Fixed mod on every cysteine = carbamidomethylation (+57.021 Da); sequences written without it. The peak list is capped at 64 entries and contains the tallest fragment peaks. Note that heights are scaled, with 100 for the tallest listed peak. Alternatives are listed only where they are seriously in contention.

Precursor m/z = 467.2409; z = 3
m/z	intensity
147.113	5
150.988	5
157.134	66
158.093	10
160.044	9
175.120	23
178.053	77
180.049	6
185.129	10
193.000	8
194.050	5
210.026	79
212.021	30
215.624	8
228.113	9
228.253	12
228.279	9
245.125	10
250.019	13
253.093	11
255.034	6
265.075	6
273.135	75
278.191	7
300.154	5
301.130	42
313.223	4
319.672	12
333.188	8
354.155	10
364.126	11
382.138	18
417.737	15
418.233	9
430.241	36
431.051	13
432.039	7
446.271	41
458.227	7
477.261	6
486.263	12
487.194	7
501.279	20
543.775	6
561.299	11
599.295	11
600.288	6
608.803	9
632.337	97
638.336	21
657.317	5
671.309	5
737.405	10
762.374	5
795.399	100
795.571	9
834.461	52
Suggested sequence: AIEDHPVHAPASR
How sure: 99%
Other contenders: nothing close
Modified residues: none; Monoisotopic mass: 1398.7004 Da; Precursor mass error: +0.3 ppm; Cleavages seen: 10 of 12; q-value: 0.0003; Order not shown by the fragments: A1-I2, A11-S12
Fragment assignments: 157.134: a2 | 158.093: y1-NH3 | 175.120: y1 | 185.129: b2 | 215.624: y4 2+ | 245.125: y2-NH3 | 319.672: y6 2+ | 333.188: y3 | 364.126: internal EDH-H2O | 382.138: internal EDH | 417.737: y8 2+ | 430.241: y4 | 477.261: y9-H2O 2+ | 486.263: y9 2+ | 501.279: y5 | 543.775: y10 2+ | 599.295: y11-H2O 2+ | 638.336: y6 | 737.405: y7 | 762.374: b7 | 834.461: y8

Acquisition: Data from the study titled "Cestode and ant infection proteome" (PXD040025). The sample analysed here came from Temnothorax nylanderi. Proteins were proteolysed with trypsin. Which instrument and fragmentation? Q Exactive HF and HCD.